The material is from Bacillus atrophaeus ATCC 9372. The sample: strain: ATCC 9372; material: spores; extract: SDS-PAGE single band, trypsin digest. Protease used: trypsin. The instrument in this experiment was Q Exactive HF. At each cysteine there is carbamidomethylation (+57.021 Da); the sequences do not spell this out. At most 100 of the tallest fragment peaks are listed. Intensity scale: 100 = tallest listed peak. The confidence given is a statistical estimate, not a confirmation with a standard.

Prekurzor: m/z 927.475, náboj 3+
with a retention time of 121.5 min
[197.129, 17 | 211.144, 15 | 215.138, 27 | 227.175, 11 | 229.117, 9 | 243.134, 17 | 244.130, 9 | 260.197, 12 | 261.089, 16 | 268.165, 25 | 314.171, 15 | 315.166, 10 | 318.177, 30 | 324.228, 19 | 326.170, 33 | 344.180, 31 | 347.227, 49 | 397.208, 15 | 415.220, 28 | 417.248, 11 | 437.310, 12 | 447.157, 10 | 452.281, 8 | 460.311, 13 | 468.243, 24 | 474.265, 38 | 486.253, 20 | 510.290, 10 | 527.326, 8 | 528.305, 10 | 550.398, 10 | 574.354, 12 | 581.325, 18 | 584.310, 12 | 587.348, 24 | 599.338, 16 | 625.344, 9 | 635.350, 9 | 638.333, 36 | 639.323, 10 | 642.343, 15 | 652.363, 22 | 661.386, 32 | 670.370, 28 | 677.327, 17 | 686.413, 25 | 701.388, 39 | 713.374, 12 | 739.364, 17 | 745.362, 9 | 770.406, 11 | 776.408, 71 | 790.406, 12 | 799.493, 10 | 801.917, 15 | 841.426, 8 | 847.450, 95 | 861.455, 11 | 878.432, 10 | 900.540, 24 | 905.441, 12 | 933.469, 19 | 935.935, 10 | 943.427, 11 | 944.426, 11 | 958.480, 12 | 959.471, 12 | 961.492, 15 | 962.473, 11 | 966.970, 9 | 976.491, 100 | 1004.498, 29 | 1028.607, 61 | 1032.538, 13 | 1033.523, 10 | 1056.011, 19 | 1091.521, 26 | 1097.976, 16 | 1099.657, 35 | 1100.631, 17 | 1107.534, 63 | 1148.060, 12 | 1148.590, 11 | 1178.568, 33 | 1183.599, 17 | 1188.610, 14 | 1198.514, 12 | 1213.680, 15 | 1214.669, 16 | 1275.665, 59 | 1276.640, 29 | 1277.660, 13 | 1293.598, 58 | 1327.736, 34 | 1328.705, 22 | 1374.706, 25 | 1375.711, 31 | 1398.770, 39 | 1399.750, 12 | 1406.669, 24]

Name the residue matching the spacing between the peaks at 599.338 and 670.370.
The peaks are 71.032 apart, matching alanine (A) with residue mass 71.037.

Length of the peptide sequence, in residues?
Its length is 26 residues.

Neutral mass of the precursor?
It comes to 2779.403 Da, via (m/z − 1.00728) × 3.

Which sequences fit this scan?
ATLEALAYQAKDVLDAMEADSNISLK - 99%

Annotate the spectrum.
976.49 (y9) | 847.45 (y8) | 776.41 (y7) | 1107.53 (y10) | 1275.67 (b12) | 1293.60 (y12) | 347.23 (y3) | 638.33 (b12^2+) | 1178.57 (y11) | 661.39 (y6) | 1375.71 (b13 13C) | 415.22 (b4) | 670.37 (b7) | 1091.52 (y20^2+) | 268.17 (b3-18) | 1374.71 (b13) | 468.24 (b5-18) | 1406.67 (y13) | 652.36 (b7-18) | 486.25 (b5) | 1056.01 (y19^2+) | 581.33 (b6-18) | 243.13 (int(LE)) | 1183.60 (y22^2+) | 599.34 (b6) | 261.09 (int(ME)) | 397.21 (b4-18) | 314.17 (int(LEA)) | 801.92 (b15^2+) | 961.49 (b9) | 460.31 (y4) | 1032.54 (b10) | 1148.06 (y21^2+) | 574.35 (y5) | 260.20 (y2) | 958.48 (y9-18) | 959.47 (y9-17) | 315.17 (int(AKD)) | 244.13 (int(KD)) | 229.12 (int(LD))
Probably mixed in: ITEIANNAGATIVIGVGGGK (2+), giving 215.14 (b2) | 318.18 (y4) | 344.18 (b3) | 474.27 (y6) | 587.35 (y7) | 642.34 (b6) | 686.41 (y8) | 1028.61 (y12) | 1213.68 (y14) | 1327.74 (y15) | 1398.77 (y16)